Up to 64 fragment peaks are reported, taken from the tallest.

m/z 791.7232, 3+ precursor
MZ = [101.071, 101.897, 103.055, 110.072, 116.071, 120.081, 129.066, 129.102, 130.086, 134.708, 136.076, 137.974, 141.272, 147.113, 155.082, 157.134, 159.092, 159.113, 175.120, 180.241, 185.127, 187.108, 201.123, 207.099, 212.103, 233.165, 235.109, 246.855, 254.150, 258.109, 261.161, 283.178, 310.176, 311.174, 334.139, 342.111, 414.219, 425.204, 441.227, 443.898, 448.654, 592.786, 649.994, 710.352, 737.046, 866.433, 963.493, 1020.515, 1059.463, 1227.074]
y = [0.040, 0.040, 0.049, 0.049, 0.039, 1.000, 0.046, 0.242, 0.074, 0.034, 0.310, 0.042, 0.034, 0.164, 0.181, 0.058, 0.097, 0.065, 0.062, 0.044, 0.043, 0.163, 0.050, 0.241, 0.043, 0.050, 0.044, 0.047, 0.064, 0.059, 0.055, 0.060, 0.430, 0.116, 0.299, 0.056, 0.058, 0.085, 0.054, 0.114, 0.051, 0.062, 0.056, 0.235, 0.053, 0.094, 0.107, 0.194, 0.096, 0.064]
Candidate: ADFIQSVSVSSTMGPGVWVDYK (fairly high)
Modified residues: none
Formula: C107H161N25O34S
Calculated mass: 2372.1358 Da
Error: +5.0 ppm
Explained intensity: 71%
Bond coverage: 8 of 21
From protein: Large ribosomal subunit protein uL1 (rplA, A0AA87NLR8)
Location: 202-223
Observed mass: 2372.148 Da
Order not fixed by the main ion series: A1-F3, I4-M13, G16-V17, W18-V19
Marked peaks:
imm Q	101.071
imm F	120.081
y1-H2O	129.102
y1-NH3	130.086
imm Y	136.076
y1	147.113
int. GP	155.082
imm W	159.092
int. SV-CO	159.113
int. SV	187.108
int. GPG	212.103
int. FI-CO	233.165
int. PGV	254.150
int. FI	261.161
y2	310.176
int. GPGV	311.174
b3	334.139
y3	425.204
y5	710.352
y7	866.433
y8	963.493
y9	1020.515

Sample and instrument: Conditions of this sample: material: cell pellet. Proteins were proteolysed with trypsin. The peptides were measured on Q Exactive.